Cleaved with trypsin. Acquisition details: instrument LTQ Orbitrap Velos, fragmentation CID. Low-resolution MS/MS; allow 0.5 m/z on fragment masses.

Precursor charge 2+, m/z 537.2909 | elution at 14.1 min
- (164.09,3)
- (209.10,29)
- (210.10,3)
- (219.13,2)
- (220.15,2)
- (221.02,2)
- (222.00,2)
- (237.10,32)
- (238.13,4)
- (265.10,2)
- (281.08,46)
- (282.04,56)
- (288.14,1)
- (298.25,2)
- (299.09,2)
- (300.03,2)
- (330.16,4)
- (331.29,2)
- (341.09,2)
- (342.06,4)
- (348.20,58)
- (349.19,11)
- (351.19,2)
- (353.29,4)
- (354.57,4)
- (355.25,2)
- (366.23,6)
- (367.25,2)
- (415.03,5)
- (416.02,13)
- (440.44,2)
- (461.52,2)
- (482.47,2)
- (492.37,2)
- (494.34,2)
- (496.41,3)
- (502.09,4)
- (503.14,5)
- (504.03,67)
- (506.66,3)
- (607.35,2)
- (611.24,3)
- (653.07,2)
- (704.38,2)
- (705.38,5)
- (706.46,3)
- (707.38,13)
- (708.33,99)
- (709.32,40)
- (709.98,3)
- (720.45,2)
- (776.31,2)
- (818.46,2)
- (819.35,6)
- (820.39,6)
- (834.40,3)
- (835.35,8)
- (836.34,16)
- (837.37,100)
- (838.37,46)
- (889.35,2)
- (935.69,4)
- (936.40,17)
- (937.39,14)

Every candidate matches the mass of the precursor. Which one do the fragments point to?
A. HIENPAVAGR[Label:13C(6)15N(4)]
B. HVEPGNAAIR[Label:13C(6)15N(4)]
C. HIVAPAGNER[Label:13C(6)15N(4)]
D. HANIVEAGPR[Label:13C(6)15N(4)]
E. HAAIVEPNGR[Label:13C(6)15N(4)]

Answer: B
Tally of matched b and y ions: 4 for A, 13 for B, 3 for C, 4 for D and 5 for E.

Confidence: 0.99
Peak identities: {"y6": 611.24, "y7": 708.33, "y8": 837.37, "y9": 936.40, "b2": 237.10, "b3": 366.23, "b7": 705.38, "b8": 776.31, "y8-H2O": 819.35, "b3-H2O": 348.20, "a2": 209.10, "y7 M+1": 709.32, "y8 M+1": 838.37}